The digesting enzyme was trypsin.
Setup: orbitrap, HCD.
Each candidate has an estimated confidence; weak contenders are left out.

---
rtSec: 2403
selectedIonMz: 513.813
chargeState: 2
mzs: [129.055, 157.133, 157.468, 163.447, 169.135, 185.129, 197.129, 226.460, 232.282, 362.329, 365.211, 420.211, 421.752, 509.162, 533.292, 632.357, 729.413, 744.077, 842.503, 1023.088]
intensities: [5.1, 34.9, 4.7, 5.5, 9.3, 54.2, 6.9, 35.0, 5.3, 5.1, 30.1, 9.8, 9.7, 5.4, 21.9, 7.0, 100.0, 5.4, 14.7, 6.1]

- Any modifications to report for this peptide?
  No, nothing to report.

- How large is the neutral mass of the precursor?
  Multiplying (m/z − 1.00728) by 2 gives a neutral mass of 1025.611 Da.

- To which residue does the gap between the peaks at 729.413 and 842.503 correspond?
  Spacing 113.090 -> leucine or isoleucine (L/I), residue mass 113.084.

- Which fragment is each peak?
  - 420.211: y(4)
- 533.292: y(5) +L
- 632.357: y(6) +V
- 729.413: y(7) +P
- 365.211: y(7)++
- 842.503: y(8) +L
- 421.752: y(8)++
- 185.129: b(2) +AL
- 157.133: a(2)
- 169.135: internal-PV-CO
- 197.129: internal-PV

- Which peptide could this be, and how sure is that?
  ALLPVLTGDK
Estimated probability: 99%